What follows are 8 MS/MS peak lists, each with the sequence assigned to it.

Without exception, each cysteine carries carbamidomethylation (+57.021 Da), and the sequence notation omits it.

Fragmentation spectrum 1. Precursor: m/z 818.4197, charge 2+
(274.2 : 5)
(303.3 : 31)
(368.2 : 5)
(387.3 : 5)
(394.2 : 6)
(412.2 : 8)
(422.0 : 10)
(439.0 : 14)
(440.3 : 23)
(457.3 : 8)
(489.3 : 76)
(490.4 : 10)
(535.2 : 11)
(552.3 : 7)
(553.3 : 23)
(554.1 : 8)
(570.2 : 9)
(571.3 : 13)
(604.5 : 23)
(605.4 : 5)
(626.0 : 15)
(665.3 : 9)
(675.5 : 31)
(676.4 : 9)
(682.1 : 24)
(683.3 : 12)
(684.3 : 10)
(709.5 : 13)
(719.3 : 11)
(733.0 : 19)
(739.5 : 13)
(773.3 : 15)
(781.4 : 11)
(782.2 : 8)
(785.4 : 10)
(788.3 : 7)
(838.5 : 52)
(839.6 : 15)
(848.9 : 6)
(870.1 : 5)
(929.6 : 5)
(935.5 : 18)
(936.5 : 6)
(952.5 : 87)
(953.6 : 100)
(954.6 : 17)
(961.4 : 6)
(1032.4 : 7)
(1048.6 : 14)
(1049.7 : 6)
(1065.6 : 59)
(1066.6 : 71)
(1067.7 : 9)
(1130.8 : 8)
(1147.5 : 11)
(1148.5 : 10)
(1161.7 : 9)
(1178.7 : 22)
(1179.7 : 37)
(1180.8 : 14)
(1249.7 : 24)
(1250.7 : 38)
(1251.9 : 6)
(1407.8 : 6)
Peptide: SANIALIN[Deamidated]YADGEKR
Certainty: very high, 98%
Assignments: y2+ (303.3), b4-H2O+ (368.2), b5-NH3+ (440.3), b5+ (457.3), y4+ (489.3), y4+ iso1 (490.4), b6-H2O+ (552.3), b6-NH3+ (553.3), b6-NH3+ iso1 (554.1), y5+ (604.5), y5+ iso1 (605.4), y11++ (626.0), y6+ (675.5), y6+ iso1 (676.4), y13++ (739.5), b8-NH3+ (781.4), y7+ (838.5), y7+ iso1 (839.6), y8-H2O+ (935.5), y8+ (953.6), y8+ iso1 (954.6), y9-H2O+ (1048.6), y9+ (1066.6), y9+ iso1 (1067.7), y10-H2O+ (1161.7), y10+ (1179.7), y10+ iso1 (1180.8), y11+ (1250.7)

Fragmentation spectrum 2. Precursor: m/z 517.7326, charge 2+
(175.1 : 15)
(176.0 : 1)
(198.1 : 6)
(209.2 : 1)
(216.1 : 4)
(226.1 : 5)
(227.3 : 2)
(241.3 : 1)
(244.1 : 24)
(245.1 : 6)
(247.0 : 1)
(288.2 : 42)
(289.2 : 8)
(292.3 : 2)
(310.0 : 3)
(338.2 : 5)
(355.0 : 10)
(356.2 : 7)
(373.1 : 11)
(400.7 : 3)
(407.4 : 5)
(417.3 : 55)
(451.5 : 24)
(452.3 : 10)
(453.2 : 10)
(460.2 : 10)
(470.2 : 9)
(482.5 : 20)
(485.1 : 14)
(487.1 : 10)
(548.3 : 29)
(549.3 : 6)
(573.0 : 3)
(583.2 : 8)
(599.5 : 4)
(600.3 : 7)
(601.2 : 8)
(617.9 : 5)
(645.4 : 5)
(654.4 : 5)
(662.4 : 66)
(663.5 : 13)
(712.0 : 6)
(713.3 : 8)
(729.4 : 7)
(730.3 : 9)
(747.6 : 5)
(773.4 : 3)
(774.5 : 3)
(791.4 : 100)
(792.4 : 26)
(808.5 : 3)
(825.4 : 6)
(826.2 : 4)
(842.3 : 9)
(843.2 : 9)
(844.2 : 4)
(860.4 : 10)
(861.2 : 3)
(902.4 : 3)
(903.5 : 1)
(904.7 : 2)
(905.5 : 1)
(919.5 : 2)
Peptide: N[Deamidated]QENMEIR
Certainty: high, 90%
Alternative assignments: NQ[Deamidated]ENMEIR (very low, 10%)
Assignments for the leading candidate: y1+ (175.1), a2+ (216.1), b2-H2O+ (226.1), b2+ (244.1), y2+ (288.2), b3+ (373.1), y3+ (417.3), y7++ (460.2), b4-NH3+ (470.2), b4+ (487.1), y4+ (548.3), y4+ iso1 (549.3), b5-H2O+ (600.3), b5-NH3+ (601.2), y5-NH3+ (645.4), y5+ (662.4), y5+ iso1 (663.5), b6-H2O+ (729.4), b6-NH3+ (730.3), y6-H2O+ (773.4), y6+ (791.4), y6+ iso1 (792.4), b7+ (860.4), b7+ iso1 (861.2), y7-NH3+ (902.4), y7-NH3+ iso1 (903.5), y7+ (919.5)

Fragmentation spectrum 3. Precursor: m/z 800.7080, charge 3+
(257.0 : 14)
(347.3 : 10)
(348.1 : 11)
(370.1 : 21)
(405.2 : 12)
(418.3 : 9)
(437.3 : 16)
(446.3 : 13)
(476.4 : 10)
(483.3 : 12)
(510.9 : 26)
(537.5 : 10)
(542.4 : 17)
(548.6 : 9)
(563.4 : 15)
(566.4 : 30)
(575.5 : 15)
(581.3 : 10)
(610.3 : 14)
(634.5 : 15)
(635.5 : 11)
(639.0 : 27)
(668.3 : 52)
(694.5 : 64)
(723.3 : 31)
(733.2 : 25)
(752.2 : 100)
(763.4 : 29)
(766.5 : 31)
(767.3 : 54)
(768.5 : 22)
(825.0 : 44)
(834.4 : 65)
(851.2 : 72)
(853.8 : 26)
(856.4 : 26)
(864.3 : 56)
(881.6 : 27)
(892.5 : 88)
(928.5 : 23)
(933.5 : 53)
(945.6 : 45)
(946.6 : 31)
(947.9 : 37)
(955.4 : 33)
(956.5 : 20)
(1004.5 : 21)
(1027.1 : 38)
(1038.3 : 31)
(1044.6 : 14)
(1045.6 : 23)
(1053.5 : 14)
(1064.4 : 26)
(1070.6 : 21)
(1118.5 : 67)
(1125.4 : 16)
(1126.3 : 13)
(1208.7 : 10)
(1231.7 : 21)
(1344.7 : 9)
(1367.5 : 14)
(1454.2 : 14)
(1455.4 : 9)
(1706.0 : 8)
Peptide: [Formyl]-DGFYQIVNVQSDAAAVQEFDR
Certainty: high, 85%
Assignments: b3+ (348.1), y3+ (437.3), y4+ (566.4), b5+ (639.0), y5+ (694.5), b13++ (733.2), b6+ (752.2), y15++ (825.0), b7+ (851.2), b16++ (853.8), y7+ (864.3), y16++ (881.6), y17++ (945.6), y18++ (1027.1), b9+ (1064.4), y11+ (1208.7)

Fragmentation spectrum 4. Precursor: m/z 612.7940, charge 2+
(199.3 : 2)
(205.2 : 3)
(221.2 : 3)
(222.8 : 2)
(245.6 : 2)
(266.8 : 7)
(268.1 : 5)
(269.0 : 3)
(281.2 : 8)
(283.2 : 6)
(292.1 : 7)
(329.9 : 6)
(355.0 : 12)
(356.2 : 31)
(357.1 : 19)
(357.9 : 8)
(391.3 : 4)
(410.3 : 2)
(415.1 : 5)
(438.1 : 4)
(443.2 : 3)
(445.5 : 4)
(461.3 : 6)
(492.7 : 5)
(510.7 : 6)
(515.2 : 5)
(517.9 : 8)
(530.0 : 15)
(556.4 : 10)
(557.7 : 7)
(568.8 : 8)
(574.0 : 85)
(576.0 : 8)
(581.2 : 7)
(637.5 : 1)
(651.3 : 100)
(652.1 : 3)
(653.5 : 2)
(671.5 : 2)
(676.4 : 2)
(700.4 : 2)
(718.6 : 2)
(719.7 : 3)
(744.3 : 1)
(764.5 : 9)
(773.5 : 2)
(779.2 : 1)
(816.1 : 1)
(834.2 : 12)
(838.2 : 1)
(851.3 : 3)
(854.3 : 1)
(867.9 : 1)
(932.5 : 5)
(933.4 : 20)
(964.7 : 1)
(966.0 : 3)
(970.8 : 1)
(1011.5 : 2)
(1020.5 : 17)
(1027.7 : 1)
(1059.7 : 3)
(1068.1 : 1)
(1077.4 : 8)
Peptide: Q[Deamidated]M[Oxidation]ALLPYVSGE
Certainty: very high, 98%
Assignments: y2+ (205.2), y3+ (292.1), b3-H2O+ (329.9), y4+ (391.3), b4-H2O+ (443.2), b4+ (461.3), b5-H2O+ (556.4), b5+ (574.0), y6+ (651.3), y7+ (764.5), b7+ (834.2), b8+ (933.4), b9+ (1020.5), b10-H2O+ (1059.7), b10+ (1077.4)

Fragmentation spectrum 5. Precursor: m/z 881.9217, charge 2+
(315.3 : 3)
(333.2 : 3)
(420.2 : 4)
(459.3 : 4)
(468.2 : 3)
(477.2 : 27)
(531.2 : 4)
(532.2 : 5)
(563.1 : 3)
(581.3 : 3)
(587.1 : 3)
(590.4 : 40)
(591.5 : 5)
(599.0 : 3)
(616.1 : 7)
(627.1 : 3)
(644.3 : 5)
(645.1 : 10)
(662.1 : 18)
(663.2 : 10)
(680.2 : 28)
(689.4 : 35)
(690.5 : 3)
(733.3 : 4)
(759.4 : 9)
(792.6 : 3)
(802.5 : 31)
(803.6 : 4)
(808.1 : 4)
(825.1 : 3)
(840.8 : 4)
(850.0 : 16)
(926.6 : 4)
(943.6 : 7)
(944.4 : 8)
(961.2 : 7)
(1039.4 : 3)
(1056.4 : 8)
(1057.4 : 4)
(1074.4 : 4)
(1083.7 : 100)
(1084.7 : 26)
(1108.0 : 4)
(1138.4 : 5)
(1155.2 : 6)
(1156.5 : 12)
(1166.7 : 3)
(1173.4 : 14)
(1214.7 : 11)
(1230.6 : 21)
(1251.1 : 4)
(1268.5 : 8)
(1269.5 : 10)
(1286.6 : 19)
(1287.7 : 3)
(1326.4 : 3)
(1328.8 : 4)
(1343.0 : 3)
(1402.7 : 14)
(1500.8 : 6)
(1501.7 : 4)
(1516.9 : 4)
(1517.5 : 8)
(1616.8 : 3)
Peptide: NMDGN[Deamidated]M[Oxidation]PLALVIGSEGK
Certainty: high, 90%
Alternative assignments: NM[Oxidation]DGN[Deamidated]MPLALVIGSEGK (very low, 10%)
Assignments for the leading candidate: y4+ (420.2), y5+ (477.2), y6+ (590.4), y6+ iso1 (591.5), y12++ (616.1), b6-H2O+ (662.1), b6+ (680.2), y7+ (689.4), y7+ iso1 (690.5), y15++ (759.4), y8+ (802.5), y8+ iso1 (803.6), y16++ (825.1), b9-NH3+ (944.4), b9+ (961.2), b10-H2O+ (1056.4), b10+ (1074.4), y11+ (1083.7), y11+ iso1 (1084.7), b11-NH3+ (1156.5), b11+ (1173.4), y12+ (1230.6), b12-H2O+ (1268.5), b12-NH3+ (1269.5), b12+ (1286.6), b12+ iso1 (1287.7), y14+ (1402.7), y15-NH3+ (1500.8), y15-NH3+ iso1 (1501.7), b16+ (1616.8)

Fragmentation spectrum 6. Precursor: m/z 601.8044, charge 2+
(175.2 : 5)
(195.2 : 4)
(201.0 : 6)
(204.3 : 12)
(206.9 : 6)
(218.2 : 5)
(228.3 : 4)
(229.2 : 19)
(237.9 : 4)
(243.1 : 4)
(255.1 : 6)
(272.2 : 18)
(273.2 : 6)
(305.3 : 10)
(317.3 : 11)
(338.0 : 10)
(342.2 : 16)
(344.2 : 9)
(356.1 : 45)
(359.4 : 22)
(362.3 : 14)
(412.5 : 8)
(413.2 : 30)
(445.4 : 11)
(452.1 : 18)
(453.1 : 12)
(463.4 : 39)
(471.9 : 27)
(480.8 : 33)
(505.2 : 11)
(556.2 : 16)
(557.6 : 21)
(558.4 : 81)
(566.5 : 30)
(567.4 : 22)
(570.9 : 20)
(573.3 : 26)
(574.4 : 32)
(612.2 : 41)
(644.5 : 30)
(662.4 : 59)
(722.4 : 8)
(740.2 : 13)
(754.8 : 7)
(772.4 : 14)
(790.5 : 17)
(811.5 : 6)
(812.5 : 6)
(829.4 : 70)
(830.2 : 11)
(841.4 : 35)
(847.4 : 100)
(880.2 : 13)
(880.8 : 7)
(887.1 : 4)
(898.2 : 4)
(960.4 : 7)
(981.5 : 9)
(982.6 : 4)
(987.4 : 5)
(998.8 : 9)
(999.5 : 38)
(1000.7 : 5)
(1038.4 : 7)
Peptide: [Formyl]-DVIGQAQTGTGK
Certainty: high, 90%
Assignments: y2+ (204.3), b2+ (243.1), y3+ (305.3), y4-H2O+ (344.2), b3+ (356.1), y4+ (362.3), b4+ (413.2), y5+ (463.4), y10++ (480.8), y6-H2O+ (573.3), b6+ (612.2), y7+ (662.4), b7-H2O+ (722.4), y8-H2O+ (772.4), y8+ (790.5), b8+ (841.4), y9+ (847.4), y10+ (960.4), b10-H2O+ (981.5), b10+ (999.5), b11-H2O+ (1038.4)

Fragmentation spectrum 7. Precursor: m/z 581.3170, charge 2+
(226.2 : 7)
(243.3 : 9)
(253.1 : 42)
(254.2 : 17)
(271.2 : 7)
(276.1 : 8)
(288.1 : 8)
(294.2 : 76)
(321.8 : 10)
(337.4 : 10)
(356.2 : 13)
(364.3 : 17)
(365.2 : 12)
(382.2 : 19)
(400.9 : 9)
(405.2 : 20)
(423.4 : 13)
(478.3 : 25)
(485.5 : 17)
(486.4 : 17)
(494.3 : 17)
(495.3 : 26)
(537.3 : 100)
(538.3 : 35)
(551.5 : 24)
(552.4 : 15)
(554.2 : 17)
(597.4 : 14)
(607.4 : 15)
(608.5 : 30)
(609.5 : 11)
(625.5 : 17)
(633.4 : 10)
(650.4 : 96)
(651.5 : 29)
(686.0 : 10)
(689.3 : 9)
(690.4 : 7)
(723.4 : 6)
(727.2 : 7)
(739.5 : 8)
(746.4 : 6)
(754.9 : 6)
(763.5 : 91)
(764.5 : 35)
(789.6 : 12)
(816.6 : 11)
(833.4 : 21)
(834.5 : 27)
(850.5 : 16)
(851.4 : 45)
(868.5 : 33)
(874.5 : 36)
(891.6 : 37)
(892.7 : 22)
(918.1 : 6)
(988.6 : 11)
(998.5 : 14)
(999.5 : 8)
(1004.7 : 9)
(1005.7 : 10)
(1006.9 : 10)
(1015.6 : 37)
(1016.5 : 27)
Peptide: [Formyl]-KNQLINEFK
Certainty: high, 90%
Assignments: b2-H2O+ (253.1), b2+ (271.2), y2-H2O+ (276.1), y2+ (294.2), b3-NH3+ (382.2), y3+ (423.4), b4-H2O+ (494.3), b4-NH3+ (495.3), y4+ (537.3), y4+ iso1 (538.3), a5+ (597.4), b5-H2O+ (607.4), b5-NH3+ (608.5), b5-NH3+ iso1 (609.5), b5+ (625.5), y5+ (650.4), y5+ iso1 (651.5), b6+ (739.5), y6-NH3+ (746.4), y6+ (763.5), y6+ iso1 (764.5), b7-H2O+ (850.5), b7-NH3+ (851.4), b7+ (868.5), y7-NH3+ (874.5), y7+ (891.6), y7+ iso1 (892.7), y8-NH3+ (988.6), b8-NH3+ (998.5), b8-NH3+ iso1 (999.5), y8+ (1005.7), b8+ (1015.6), b8+ iso1 (1016.5)

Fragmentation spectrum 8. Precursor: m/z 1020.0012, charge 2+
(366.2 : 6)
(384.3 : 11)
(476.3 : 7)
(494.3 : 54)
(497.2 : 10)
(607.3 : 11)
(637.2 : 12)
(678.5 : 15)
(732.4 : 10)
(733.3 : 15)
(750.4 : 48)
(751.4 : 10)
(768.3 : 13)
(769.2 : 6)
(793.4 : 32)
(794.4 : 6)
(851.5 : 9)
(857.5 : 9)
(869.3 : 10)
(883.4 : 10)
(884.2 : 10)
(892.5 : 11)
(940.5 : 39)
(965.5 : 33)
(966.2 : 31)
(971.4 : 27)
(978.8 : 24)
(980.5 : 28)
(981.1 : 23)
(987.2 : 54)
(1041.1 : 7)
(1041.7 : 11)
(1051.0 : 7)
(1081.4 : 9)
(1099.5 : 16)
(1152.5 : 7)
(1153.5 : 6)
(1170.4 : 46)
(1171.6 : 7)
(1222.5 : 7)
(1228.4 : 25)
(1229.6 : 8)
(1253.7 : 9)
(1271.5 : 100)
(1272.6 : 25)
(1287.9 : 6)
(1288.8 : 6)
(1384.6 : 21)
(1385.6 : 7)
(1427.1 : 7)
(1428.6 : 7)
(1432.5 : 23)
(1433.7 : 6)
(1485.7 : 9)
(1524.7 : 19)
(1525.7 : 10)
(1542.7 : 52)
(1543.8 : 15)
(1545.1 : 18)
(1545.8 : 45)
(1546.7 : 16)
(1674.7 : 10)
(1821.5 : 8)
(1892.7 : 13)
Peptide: [Acetyl]-VNQIGTLTETFDAIEM[Oxidation]AK
Certainty: high, 85%
Assignments: b3-H2O+ (366.2), b3+ (384.3), y4-H2O+ (476.3), y4+ (494.3), b4+ (497.2), y5+ (607.3), b6-H2O+ (637.2), y6+ (678.5), b7-H2O+ (750.4), b7+ (768.3), b7+ iso1 (769.2), y7+ (793.4), y7+ iso1 (794.4), b8-H2O+ (851.5), b8+ (869.3), y16-H2O++ (883.4), y16++ (892.5), y8+ (940.5), b9-H2O+ (980.5), b10+ (1099.5), y10-H2O+ (1152.5), y10+ (1170.4), y11+ (1271.5), y11+ iso1 (1272.6), y12+ (1384.6), y12+ iso1 (1385.6), y13+ (1485.7), y14-H2O+ (1524.7), y14+ (1542.7), y14+ iso1 (1543.8), b14+ (1545.8), b14+ iso1 (1546.7), b15+ (1674.7), b17+ (1892.7)

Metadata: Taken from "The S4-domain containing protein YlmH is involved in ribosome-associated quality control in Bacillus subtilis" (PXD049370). The specimen is from Bacillus subtilis subsp. subtilis str. 168. The digesting enzyme was trypsin. MS instrument: Q Exactive Plus. Expect fragment mass errors of up to 0.5 m/z.